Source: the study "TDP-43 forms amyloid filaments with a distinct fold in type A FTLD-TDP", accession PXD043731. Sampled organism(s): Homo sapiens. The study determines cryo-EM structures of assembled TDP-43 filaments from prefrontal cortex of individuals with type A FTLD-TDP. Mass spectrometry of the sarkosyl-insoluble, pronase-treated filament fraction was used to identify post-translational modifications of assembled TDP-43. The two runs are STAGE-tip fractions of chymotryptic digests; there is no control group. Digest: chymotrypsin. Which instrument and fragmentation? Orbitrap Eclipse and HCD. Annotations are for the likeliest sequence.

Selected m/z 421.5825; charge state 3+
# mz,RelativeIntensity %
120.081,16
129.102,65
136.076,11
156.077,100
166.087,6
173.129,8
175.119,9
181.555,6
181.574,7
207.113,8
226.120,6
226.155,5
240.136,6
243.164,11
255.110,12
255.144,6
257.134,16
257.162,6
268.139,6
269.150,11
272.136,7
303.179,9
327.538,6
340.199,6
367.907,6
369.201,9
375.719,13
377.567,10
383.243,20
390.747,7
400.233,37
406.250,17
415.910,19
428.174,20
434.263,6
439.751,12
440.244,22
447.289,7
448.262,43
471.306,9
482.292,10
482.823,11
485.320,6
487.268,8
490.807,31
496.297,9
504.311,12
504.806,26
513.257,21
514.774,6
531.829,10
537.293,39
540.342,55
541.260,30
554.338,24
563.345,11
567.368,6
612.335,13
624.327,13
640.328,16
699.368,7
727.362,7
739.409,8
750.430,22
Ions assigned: 156.077 = y1 +H, 255.144 = y2 +V, 750.430 = y6, 375.719 = y6++, 383.243 = y9+++ +RKL, 272.136 = b2 +DR, 400.233 = b3 +K, 257.162 = b4++ +L, 739.409 = b6 +PE, 448.262 = b7++ +R, 504.806 = b8++ +L, 554.338 = b9++ +V, 255.110 = b2-NH3, 496.297 = b4-NH3, 439.751 = b7-NH3++, 415.910 = parent-NH3+++
Proposed sequence: DRKLPERLVH - 99%
Mods: none | Elemental formula: C55H95N19O15 | Calculated monoisotopic mass: 1261.7255 Da | Precursor error: +0.1 ppm | Intensity explained: 36% | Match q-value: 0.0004 | Source protein: Protein piccolo (PCLO, Q9Y6V0) | Cleavage: one end was not made by the enzyme